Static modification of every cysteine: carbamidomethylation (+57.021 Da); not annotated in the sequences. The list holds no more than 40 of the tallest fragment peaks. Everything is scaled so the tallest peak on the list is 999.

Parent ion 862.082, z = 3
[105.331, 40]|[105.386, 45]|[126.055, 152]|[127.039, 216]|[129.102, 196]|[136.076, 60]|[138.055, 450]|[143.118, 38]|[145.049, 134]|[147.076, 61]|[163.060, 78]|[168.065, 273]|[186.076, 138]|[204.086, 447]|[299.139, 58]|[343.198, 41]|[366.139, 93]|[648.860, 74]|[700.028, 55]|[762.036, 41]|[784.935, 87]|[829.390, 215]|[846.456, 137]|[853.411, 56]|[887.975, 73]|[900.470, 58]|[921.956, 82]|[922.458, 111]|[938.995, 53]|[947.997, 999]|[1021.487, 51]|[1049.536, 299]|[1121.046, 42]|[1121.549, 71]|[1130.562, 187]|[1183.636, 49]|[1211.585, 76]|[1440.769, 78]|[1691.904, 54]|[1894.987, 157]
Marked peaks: -
Peptide: not identified
Neutral mass: 2583.224 Da

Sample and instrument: Source organism: Homo sapiens. Recorded for this sample: material: right atrium biopsy; clinical group: mitral valve regurgitation; fraction: 6. Protease used: trypsin. Precursors were fragmented using HCD; instrument: Q Exactive.